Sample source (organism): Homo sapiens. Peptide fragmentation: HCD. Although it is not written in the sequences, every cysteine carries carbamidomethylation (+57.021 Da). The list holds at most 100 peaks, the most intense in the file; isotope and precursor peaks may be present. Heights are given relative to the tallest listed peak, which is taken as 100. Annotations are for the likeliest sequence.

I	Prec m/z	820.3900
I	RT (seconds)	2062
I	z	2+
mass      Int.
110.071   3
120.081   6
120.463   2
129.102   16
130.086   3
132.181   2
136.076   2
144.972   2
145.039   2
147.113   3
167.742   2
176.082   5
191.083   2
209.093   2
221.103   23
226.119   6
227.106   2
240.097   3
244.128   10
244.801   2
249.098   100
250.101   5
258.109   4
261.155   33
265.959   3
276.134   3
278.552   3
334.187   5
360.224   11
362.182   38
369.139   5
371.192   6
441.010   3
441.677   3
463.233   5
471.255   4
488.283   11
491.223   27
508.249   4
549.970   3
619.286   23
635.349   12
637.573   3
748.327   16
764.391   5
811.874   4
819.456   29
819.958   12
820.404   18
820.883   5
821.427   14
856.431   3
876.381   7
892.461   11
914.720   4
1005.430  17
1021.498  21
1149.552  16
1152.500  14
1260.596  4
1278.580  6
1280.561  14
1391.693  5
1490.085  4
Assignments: 147.113 -> y1; 261.155 -> y2; 360.224 -> y3; 488.283 -> y4; 635.349 -> y5; 764.391 -> y6; 892.461 -> y7; 1021.498 -> y8; 1149.552 -> y9; 1278.580 -> y10; 1391.693 -> y11; 249.098 -> b2; 362.182 -> b3; 491.223 -> b4; 619.286 -> b5; 748.327 -> b6; 876.381 -> b7; 1005.430 -> b8; 1152.500 -> b9; 1280.561 -> b10; 129.102 -> y1-H2O; 130.086 -> y1-NH3; 244.128 -> y2-NH3; 471.255 -> y4-NH3; 1260.596 -> y10-H2O; 221.103 -> a2; 334.187 -> a3; 463.233 -> a4; 811.874 -> precursor-NH3^2; 240.097 -> internal EQ-H2O; 258.109 -> internal EQ; 276.134 -> internal FQ; 371.192 -> internal LEQ; 508.249 -> internal HLEQ; 110.071 -> imm H; 120.081 -> imm F; 250.101 -> b2+i
Sequence: [Gln->pyro-Glu]-QHLEQEQEFQVNK (prob. 0.99)
Molecular formula: C71H106N20O25; Calculated mass: 1638.7638 Da; Error: +1.0 ppm; Intensity explained: 78%; Taxon: Homo sapiens; Neutral mass: 1638.765 Da; Stretches of unproven order: Q1-H2